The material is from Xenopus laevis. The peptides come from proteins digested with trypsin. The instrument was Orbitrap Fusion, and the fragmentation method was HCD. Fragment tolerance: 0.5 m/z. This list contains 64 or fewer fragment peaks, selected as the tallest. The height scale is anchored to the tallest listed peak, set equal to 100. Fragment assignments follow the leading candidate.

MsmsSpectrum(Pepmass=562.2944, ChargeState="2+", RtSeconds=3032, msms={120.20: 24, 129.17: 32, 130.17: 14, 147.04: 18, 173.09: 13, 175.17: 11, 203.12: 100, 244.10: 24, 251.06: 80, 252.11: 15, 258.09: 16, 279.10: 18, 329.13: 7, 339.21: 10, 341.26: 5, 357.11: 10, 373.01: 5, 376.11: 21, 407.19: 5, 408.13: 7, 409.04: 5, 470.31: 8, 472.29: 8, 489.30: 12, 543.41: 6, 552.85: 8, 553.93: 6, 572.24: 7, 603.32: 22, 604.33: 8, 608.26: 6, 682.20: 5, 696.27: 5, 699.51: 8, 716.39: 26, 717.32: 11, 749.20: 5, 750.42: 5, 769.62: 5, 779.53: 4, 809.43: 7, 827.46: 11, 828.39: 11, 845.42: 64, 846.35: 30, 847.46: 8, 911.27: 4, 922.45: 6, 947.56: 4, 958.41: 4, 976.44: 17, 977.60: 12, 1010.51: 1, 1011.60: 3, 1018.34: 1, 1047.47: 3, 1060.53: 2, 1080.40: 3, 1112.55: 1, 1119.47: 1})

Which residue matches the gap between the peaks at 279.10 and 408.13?
Difference 129.03, in line with glutamate (E) (residue mass 129.04).

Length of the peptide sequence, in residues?
9 residues.

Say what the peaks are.
147.04 = y1, 376.11 = y3, 489.30 = y4, 603.32 = y5, 716.39 = y6, 845.42 = y7, 976.44 = y8, 279.10 = b2, 408.13 = b3, 258.09 = y2-NH3, 472.29 = y4-NH3, 827.46 = y7-H2O, 958.41 = y8-H2O, 251.06 = a2, 129.17 = y1-H2O or y2-H2O(2+), 604.33 = y5+i, 717.32 = y6+i, 846.35 = y7+i, 977.60 = y8+i

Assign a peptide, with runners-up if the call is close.
FMELNLTQK (0.99)

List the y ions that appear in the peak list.
y1, y3, y4, y5, y6, y7 and y8.